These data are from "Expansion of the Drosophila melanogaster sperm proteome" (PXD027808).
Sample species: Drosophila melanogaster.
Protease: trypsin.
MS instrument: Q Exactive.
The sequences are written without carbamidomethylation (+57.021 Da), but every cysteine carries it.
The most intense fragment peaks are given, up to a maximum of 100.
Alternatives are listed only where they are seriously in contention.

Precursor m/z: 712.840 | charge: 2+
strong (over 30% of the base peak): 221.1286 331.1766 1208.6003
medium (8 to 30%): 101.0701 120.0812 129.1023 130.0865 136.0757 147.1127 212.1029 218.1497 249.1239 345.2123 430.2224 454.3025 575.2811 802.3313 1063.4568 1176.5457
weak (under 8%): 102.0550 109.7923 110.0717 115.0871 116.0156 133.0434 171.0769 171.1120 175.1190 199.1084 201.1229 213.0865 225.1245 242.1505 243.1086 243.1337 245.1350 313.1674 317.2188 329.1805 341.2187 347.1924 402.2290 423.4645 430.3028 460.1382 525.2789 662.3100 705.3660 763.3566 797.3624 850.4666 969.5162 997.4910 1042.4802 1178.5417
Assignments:
* 147.11 = y1 +K
* 218.15 = y2 +A
* 347.19 = y3 +E
* 850.47 = y8
* 1208.60 = y11 +PNM(ox)
* 662.31 = y12^2 +D
* 129.10 = y1-18
* 130.09 = y1-17
* 201.12 = y2-17
* 329.18 = y3-18
* 102.06 = immonium E
* 120.08 = immonium F
Top hit: TDPNM(ox)GLSFVEAK, 99%
Chemical formula: C61H97N15O22S | Calculated monoisotopic mass: 1423.6653 Da | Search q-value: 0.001 | Protein: Sodium/potassium-transporting ATPase subunit alpha (JYalpha, Q9U458) | Protein's organism: Drosophila melanogaster | Measured neutral mass: 1423.665 Da | Stretches of unproven order: P3-M5, G6-V10